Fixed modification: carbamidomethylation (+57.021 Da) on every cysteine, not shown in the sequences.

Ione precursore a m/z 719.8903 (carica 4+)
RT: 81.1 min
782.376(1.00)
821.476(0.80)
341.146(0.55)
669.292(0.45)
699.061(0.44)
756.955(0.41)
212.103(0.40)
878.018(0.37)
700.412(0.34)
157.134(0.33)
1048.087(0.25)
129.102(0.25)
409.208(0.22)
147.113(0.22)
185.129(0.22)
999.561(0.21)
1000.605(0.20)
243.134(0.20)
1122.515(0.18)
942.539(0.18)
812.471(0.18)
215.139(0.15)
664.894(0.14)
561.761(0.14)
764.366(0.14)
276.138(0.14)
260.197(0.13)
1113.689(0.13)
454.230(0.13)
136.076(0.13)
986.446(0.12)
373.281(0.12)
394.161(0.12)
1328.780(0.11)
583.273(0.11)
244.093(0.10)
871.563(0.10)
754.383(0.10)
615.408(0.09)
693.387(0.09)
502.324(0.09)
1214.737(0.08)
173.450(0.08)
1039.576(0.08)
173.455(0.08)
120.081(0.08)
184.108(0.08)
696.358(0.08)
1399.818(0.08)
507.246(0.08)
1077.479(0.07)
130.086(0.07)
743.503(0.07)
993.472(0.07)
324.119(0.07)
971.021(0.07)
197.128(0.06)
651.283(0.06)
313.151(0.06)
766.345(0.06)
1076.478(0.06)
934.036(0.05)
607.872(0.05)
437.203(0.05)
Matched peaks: y1 147.113, y2 260.197, y3 373.281, y4 502.324, y5 615.408, y6 743.503, y7 871.563, y8 1000.605, y9 1113.689, y10 1214.737, y10++ 607.872, y11 1328.780, y11++ 664.894, y12 1399.818, y12++ 700.412, y13++ 756.955, y14++ 821.476, y15++ 878.018, y16++ 942.539, y17++ 999.561, y18++ 1048.087, y18+++ 699.061, b2 276.138, b5 669.292, b6 782.376, b8 993.472, b9 1122.515, b9++ 561.761, y1-H2O 129.102, y1-NH3 130.086, y14-H2O++ 812.471, y18-NH3++ 1039.576, b5-H2O 651.283, b6-H2O 764.366, a6 754.383, int(LA-CO) 157.134, int(PN-CO) 184.108, int(LA) 185.129, int(TL-H2O) 197.128, int(PN) 212.103, int(TL) 215.139, int(EI) 243.134, int(NE) 244.093, int(PNE) 341.146, int(TYE) 394.161, int(EIPN) 454.230, int(TYEI) 507.246, int(PNEIE) 583.273, int(PNEIEL) 696.358, immonium Y 136.076
Candidate peptides: {"M[Oxidation]KTYEIPNEIELANTLEQKLELLK": "99%"}
PTMs: oxidation on M1
Elemental formula: C128H214N30O42S
Calculated monoisotopic mass: 2875.5253 Da
Precursor mass error: +2.4 ppm
Cleavages seen: 20 of 23
Protein: Hydrogenase-4 component I, small subunit (hyfI, A0AA86AN04)
Protein's organism: Sulfurospirillum multivorans

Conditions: The study covers Sulfurospirillum multivorans and Sulfurospirillum cavolei NBRC 109482. Conditions of this sample: material: cells; extract: crude extract, short SDS gel cleanup. Proteins were proteolysed with trypsin. Precursors were fragmented using HCD; instrument: Orbitrap Fusion.